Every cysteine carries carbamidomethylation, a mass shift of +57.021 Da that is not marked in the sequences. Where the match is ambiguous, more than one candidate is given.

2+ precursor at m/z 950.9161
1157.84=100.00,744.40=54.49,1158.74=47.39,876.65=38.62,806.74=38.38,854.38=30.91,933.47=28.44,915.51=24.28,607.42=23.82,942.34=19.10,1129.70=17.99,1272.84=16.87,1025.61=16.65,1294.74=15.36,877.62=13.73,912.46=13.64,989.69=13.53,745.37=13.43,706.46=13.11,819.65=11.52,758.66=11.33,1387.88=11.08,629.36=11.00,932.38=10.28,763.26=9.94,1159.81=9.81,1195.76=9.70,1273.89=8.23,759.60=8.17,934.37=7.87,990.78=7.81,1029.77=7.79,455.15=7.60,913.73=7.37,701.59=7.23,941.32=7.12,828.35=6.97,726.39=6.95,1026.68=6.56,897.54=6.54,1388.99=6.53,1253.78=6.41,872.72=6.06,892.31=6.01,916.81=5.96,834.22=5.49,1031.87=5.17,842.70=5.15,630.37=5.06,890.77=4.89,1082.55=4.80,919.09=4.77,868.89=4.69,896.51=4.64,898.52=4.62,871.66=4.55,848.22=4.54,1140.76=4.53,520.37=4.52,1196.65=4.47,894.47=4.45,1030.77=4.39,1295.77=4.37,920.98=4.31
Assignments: none
Peptide: no peptide assigned

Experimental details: Biological source: Homo sapiens. Conditions of this sample: material: carotid atherosclerotic plaque tissue; clinical group: carotid atherosclerosis; method: SDS-PAGE in-gel tryptic digest, label-free LC-MS/MS; fraction: gel band 2. Cleaved with trypsin. Ions fragmented via CID. Fragment m/z values are accurate only to about 0.5.